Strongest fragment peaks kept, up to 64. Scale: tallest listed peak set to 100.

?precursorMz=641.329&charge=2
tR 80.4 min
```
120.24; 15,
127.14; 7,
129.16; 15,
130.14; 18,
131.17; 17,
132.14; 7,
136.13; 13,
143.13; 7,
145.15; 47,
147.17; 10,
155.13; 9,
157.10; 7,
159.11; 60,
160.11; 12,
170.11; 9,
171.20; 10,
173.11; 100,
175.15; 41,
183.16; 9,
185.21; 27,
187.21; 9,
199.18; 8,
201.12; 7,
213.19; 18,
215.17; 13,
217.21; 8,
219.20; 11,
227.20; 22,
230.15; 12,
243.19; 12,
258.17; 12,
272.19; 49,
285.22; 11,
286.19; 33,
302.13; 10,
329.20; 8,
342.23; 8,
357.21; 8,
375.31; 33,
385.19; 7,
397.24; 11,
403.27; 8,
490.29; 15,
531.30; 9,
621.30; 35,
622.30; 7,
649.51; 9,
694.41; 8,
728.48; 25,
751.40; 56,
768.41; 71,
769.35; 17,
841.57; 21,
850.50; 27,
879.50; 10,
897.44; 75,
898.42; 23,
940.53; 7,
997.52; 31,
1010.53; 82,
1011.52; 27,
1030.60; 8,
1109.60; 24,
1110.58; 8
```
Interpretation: TAVLEFMDTVR
How sure: confident, 99%
Also possible: none
PTMs: none | Calculated mass: 1280.6435 Da | Organism: Mycolicibacterium smegmatis | Order not shown by the fragments: T1-A2, T9-V10
Ion assignments: immonium F at 120.24 | a2 at 145.15 | b2-H2O at 155.13 | y1-H2O at 157.10 | b2 at 173.11 | y1 at 175.15 | b3 at 272.19 | y3 at 375.31 | b4 at 385.19 | y4 at 490.29 | y5 at 621.30 | y5 M+1 at 622.30 | y6-NH3 at 751.40 | y6 at 768.41 | y6 M+1 at 769.35 | a8 or y7-H2O at 879.50 | y7 at 897.44 | y7 M+1 at 898.42 | y8 at 1010.53 | y8 M+1 at 1011.52 | y9 at 1109.60 | y9 M+1 at 1110.58

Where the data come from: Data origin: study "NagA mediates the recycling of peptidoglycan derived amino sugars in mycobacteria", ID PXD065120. In terms of species, the sample is from Mycolicibacterium smegmatis. Sample conditions: material: whole cells; medium: Middlebrook 7H9; time: mid-exponential phase (OD600 0.8); genotype: wild type. The proteins underwent trypsin digestion. MS instrument: Orbitrap Fusion. Fragment m/z values are accurate only to about 0.5.